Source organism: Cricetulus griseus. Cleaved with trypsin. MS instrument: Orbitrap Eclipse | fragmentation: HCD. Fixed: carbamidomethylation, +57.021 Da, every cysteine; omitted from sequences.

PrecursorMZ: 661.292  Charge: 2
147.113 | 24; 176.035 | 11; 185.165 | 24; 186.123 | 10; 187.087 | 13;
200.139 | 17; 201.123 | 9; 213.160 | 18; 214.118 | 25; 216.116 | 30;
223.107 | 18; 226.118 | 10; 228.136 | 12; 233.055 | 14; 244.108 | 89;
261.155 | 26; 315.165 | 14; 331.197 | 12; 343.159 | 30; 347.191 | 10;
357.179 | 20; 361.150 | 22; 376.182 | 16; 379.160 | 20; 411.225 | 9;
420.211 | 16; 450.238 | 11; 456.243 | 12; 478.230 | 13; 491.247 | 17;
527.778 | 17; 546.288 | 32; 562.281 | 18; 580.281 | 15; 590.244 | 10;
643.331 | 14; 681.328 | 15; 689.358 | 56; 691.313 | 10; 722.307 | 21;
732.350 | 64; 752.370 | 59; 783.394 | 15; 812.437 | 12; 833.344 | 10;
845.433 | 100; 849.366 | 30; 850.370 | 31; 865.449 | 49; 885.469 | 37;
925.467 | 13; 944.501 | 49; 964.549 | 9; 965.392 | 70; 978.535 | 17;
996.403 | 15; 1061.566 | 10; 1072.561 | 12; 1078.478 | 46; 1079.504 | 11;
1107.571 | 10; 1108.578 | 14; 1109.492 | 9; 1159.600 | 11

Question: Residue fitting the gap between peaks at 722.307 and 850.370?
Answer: The residue mass of glutamine (Q) is 128.059, which matches the gap of 128.063.

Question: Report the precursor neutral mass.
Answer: Evaluating 2 × (m/z − 1.00728) gives 1320.569 Da.

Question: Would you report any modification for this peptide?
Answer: None.

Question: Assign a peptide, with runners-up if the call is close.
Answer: GWLDQCAASGEK (99%)

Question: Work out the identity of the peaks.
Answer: {"y(1)": 147.11, "a(2)": 216.12, "b(2)": 244.11, "y(3)-H2O": 315.17, "y(4)": 420.21, "y(5)": 491.25, "y(6)": 562.28, "y(7)": 722.31, "y(8)-NH3": 833.34, "y(8)": 850.37, "y(9)": 965.39, "y(10)": 1078.48}

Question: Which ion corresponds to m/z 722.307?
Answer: Ion y(7) is the peak at m/z 722.307: the last 7 residues (CAASGEK), charge 1+.

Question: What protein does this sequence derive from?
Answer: A-kinase anchor protein 1, mitochondrial (Akap1, A0A8C2LIQ2), residues 198 to 209; number of other genes with the same peptide: 1.